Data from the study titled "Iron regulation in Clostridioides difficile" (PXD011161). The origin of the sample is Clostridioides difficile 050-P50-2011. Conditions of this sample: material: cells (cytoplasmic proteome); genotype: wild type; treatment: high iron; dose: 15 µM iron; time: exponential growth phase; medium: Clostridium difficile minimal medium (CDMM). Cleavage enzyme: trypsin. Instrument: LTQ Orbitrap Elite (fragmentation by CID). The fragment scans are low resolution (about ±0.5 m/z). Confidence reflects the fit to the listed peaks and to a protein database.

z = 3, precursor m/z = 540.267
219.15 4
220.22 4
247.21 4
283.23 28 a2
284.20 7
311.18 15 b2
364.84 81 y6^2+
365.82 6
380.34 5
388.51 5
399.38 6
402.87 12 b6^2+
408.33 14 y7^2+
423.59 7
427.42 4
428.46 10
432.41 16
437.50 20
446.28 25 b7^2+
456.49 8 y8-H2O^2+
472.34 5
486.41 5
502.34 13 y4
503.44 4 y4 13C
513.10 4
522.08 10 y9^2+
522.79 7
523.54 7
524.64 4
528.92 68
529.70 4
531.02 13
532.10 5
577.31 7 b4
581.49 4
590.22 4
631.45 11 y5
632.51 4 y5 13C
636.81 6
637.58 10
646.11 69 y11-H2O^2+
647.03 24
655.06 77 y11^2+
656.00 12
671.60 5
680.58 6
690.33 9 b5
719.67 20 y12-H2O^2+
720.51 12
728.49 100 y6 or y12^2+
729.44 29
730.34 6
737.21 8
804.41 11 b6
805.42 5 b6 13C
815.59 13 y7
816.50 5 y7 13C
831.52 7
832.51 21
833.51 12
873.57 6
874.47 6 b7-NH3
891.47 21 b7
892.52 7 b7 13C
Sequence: YFEHINSPENQIK (prob. 0.99)
Intensity explained: 60% | Backbone bonds with an ion: 7 of 12 | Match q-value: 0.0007